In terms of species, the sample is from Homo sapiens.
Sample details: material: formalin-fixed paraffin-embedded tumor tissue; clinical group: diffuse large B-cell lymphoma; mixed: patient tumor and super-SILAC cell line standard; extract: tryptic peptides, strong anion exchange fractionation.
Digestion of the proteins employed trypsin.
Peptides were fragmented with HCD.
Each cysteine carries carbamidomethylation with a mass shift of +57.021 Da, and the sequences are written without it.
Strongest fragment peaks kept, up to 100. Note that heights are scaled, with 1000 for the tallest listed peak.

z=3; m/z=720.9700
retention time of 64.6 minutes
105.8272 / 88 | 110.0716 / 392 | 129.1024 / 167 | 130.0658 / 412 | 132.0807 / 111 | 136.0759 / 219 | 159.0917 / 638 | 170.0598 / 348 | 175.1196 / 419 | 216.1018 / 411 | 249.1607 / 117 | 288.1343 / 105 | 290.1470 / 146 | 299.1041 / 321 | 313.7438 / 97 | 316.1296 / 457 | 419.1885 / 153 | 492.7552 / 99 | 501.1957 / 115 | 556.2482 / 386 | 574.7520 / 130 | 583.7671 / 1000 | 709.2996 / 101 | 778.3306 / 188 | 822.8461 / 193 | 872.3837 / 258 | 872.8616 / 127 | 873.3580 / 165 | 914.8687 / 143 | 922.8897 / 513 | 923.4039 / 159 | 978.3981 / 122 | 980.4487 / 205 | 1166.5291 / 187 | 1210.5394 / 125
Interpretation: WETTSCADTQSSHLHEDR via the M+1 peak - 50%; or WETTSCADTQ[Deamidated]SSHLHEDR - 40%
Either deamidation, or the instrument picked a heavier isotope.
Protein match: Tapasin-related protein (TAPBPL, Q9BX59); Location: 443-460
Peak assignments for the leading candidate: imm W at 159.0917; y16++ at 922.8897; b2+ at 316.1296; y1+ at 175.1196; imm H at 110.0716; y4+ at 556.2482; y15++ at 872.3837; y8+ at 980.4487; y13++ at 778.3306; y3+ at 419.1885; y2+ at 290.1470; y17-H2O++ at 978.3981; a2+ at 288.1343